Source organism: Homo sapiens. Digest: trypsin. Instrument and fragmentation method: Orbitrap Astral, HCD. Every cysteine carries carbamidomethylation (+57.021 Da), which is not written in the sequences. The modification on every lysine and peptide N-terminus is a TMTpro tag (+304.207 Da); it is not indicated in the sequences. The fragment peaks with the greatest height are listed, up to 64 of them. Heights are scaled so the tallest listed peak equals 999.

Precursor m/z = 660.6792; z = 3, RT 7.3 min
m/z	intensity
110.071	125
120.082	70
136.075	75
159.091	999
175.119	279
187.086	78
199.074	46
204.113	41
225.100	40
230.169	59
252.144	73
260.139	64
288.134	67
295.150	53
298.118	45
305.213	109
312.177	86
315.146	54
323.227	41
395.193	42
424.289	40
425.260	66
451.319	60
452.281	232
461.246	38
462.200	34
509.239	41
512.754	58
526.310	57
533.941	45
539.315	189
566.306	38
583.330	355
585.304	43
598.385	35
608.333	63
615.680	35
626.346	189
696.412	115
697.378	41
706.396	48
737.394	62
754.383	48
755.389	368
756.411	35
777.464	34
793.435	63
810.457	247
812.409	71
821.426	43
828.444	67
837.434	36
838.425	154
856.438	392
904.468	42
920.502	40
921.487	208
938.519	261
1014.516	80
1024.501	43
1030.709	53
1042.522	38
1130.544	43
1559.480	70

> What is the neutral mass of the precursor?
It comes to 1979.016 Da, via (m/z − 1.00728) × 3.

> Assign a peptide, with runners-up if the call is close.
FSSETWQNLGTLHR
Reliability: near certain

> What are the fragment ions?
159.09 immonium W, 856.44 b5, 755.39 b4, 583.33 y5, 175.12 y1, 938.52 y8, 810.46 y7, 452.28 b1, 921.49 y8-NH3, 626.35 b3, 539.32 b2, 838.43 b5-H2O, 110.07 immonium H, 696.41 y6, 305.21 intact tag, 312.18 y2, 1014.52 a6, 120.08 immonium F, 288.13 internal TW, 828.44 a5, 425.26 y3, 260.14 internal TW-CO, 608.33 b3-H2O, 793.44 y7-NH3, 526.31 y4, 315.15 internal WQ, 295.15 y2-NH3, 1024.50 b6-H2O, 424.29 a1, 920.50 y8-H2O, 566.31 y5-NH3, 1042.52 b6, 461.25 y8-NH3 2+

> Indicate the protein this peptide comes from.
Putative protein-lysine deacylase ABHD14B (ABHD14B, Q96IU4), residues 43 to 56.

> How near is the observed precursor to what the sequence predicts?
The calculated m/z equals 660.6801; accordingly, the error equals -1.4 ppm.

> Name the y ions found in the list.
y1, y2, y3, y4, y5, y6, y7 and y8.

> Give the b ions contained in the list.
b1, b2, b3, b4, b5 and b6.